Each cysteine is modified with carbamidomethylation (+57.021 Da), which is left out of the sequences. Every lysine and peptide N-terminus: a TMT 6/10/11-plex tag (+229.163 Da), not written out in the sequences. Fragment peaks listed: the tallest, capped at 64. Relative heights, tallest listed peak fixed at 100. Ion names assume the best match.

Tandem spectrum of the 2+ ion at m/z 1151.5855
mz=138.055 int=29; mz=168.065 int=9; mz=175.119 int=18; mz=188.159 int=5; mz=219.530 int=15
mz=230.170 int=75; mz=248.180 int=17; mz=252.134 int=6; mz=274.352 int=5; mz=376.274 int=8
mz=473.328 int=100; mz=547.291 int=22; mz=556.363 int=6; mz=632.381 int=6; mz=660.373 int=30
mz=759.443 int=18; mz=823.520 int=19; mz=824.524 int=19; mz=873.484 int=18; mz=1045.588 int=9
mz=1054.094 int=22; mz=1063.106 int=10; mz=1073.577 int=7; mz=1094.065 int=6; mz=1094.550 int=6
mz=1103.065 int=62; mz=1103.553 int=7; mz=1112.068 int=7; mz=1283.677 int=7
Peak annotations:
  376.27 y1 +K
  473.33 y2 +P
  547.29 b3 +SET
  660.37 b4 +L
  759.44 b5 +V
  873.48 b6 +N
  556.36 y3-H3PO4
  823.52 y6-H3PO4
  1283.68 b10-H3PO4
  632.38 a4
  230.17 tag ion
  824.52 y6-H3PO4 M+1
Candidates, best first:
1. SETLVNAQQT(ph)PLGT(ph)PK (strong)
Mods: phosphorylation on T10 and phosphorylation on T14
Chemical formula: C88[13C]8H164N22[15N]2O36P2
Calculated monoisotopic mass: 2301.1424 Da
Mass error: +6.1 ppm
Intensity explained: 57%
Protein match: Paralemmin-1 (Palm, Q9Z0P4)

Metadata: Organism(s): Mus musculus. Urea lysis, trypsin digestion, TMT 6/10-plex labelling, pTyr IP plus IMAC, pSer/pThr motif IP, high-pH fractionation, Fe-NTA; nanoLC-MS/MS on Q Exactive Plus/HF-X Orbitrap, HCD. Conditions of this sample: method: TMT labelled, phosphopeptide enrichment, LC-MS/MS. Proteolysis was carried out with trypsin. The experiment used HCD for fragmentation.